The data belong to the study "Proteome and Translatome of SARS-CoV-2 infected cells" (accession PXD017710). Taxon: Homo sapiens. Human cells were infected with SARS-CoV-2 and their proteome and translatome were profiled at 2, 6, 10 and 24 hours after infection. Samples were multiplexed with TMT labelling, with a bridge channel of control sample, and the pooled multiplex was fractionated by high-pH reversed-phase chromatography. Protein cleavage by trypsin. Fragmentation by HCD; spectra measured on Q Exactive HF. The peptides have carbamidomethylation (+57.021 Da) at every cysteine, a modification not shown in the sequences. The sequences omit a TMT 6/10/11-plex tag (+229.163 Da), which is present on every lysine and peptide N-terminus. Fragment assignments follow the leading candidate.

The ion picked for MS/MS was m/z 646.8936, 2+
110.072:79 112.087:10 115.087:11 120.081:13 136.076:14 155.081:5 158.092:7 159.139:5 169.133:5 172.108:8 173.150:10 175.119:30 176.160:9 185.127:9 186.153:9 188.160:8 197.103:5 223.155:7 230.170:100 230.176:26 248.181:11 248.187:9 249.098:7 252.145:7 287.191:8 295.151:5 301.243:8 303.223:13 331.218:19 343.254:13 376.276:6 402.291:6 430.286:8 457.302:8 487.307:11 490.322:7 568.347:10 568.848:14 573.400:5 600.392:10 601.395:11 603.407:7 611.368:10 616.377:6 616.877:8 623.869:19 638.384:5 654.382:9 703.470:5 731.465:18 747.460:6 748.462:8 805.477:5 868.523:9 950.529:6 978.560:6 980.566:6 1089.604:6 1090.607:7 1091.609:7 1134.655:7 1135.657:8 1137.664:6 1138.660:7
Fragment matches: 175.119 (y1 +R) | 950.529 (y7) | 343.254 (b1 +L) | 490.322 (b2 +F) | 603.407 (b3 +L) | 731.465 (b4 +Q) | 868.523 (b5 +H) | 158.092 (y1-17) | 295.151 (y2-17) | 703.470 (a4) | 638.384 (precursor-17(2+)) | 110.072 (imm H) | 112.087 (imm R-17) | 120.081 (imm F) | 230.170 (whole tag)
Peptide candidates:
* LFLQHIHR | confident
Calculated monoisotopic mass: 1291.7716 Da | Error: +0.8 ppm | Intensity explained: 42% | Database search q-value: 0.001 | From protein: Rho GTPase-activating protein 35 (ARHGAP35, Q9NRY4) | Location: 320-327 | Observed mass: 1291.773 Da | Stretches of unproven order: I6-H7